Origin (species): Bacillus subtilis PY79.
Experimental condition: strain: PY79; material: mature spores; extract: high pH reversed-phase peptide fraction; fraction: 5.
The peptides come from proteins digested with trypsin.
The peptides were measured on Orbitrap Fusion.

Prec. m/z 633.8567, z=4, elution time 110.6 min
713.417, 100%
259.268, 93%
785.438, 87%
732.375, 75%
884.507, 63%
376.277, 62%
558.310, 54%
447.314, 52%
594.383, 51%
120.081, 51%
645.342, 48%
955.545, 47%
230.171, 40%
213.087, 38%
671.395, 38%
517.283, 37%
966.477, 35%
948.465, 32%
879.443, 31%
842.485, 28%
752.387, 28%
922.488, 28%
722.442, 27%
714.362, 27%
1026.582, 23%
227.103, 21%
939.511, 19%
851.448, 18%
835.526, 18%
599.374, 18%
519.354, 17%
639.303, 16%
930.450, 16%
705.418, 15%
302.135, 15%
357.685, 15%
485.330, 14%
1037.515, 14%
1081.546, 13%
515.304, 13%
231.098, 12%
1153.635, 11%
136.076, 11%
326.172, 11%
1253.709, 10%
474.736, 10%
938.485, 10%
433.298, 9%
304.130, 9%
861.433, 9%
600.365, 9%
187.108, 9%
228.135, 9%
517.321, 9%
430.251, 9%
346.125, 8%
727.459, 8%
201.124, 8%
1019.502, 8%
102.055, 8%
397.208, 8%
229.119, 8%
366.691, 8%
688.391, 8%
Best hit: [+229.1629]-EAQLNVAAQVSEEVLQFAK[+229.1629] (almost certain)
Formula: C107[13C]8H188N26[15N]2O35 | Precursor error: -0.9 ppm | Precursor neutral mass: 2531.398 Da
What each peak is:
m/z 785.44: b(5)
m/z 884.51: b(6)
m/z 376.28: y(1)
m/z 558.31: b(3)
m/z 447.31: y(2)
m/z 594.38: y(3)
m/z 120.08: immonium F
m/z 955.55: b(7)
m/z 230.17: cleaved tag
m/z 671.40: b(4)
m/z 722.44: y(4)
m/z 1026.58: b(8)
m/z 835.53: y(5)
m/z 705.42: y(4)-NH3
m/z 1253.71: b(10)
m/z 430.25: b(2)
m/z 346.13: int. SEE
m/z 102.06: immonium E